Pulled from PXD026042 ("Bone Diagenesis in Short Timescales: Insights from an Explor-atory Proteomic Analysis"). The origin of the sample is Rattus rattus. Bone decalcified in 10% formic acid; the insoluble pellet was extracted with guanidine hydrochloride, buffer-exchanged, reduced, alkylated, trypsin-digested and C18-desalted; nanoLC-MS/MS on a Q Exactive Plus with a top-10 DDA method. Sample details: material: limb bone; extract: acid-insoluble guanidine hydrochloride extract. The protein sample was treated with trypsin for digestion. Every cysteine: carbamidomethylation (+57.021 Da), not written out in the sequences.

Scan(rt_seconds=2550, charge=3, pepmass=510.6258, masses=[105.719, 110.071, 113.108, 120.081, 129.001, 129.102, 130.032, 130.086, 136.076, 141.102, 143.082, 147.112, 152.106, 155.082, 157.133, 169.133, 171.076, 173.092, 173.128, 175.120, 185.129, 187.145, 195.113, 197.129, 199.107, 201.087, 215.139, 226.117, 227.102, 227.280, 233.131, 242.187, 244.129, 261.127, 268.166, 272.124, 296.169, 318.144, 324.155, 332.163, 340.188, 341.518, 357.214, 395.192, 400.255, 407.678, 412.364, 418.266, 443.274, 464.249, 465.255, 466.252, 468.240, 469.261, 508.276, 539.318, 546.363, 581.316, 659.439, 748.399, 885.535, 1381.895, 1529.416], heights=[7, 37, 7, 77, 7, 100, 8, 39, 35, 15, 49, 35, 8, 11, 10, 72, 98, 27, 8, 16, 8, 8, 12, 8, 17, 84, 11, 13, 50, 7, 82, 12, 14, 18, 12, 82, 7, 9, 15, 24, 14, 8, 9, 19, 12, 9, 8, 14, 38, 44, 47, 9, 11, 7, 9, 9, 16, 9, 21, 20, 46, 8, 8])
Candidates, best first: {"M[+15.9949]IAEAIPELKASIK": 0.99}
Molecular formula: C68H120N16O21S
Precursor error: +1.4 ppm
Bond coverage: 7 of 13
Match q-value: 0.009
Measured neutral mass: 1528.856 Da
Order not shown by the fragments: M1-I2, E4-I6, P7-E8, A11-I13
Fragment matches: 129.102 = y1-H2O | 130.086 = y1-NH3 | 147.112 = y1 | 197.129 = b2-CH4SO | 233.131 = a2 | 242.187 = y2-H2O | 261.127 = b2 | 268.166 = b3-CH4SO | 272.124 = internal AEA | 332.163 = b3 | 340.188 = internal IPE | 400.255 = y4-H2O | 418.266 = y4 | 443.274 = y8++ | 539.318 = internal PELKA | 546.363 = y5 | 659.439 = y6 | 885.535 = y8